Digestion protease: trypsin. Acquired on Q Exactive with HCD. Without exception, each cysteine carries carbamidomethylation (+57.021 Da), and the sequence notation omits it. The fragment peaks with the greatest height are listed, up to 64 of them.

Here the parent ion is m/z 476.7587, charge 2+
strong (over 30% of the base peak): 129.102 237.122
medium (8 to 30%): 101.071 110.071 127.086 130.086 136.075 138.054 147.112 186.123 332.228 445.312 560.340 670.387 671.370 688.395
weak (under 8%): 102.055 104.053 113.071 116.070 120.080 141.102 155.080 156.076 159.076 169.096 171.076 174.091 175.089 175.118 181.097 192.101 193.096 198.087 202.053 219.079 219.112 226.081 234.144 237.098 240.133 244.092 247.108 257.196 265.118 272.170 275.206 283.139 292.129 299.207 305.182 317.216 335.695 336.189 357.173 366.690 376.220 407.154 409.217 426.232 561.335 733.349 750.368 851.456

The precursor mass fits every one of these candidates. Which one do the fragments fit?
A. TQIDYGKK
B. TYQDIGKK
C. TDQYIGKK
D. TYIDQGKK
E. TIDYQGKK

Option B: TYQDIGKK.

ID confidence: 0.99
Identified fragments: immonium Q at 101.071 | y1-H2O at 129.102 | y1-NH3 at 130.086 | immonium Y at 136.075 | y1 at 147.112 | int(GK) at 186.123 | a2 at 237.122 | int(QD) at 244.092 | b2-H2O at 247.108 | y2-H2O at 257.196 | b2 at 265.118 | y2 at 275.206 | int(YQ) at 292.129 | int(IGK) at 299.207 | y3 at 332.228 | y6-H2O^2 at 335.695 | y6-NH3^2 at 336.189 | int(QDI) at 357.173 | int(YQD) at 407.154 | y7^2 at 426.232 | y4 at 445.312 | y5 at 560.340 | y6-H2O at 670.387 | y6-NH3 at 671.370 | y6 at 688.395 | y7 at 851.456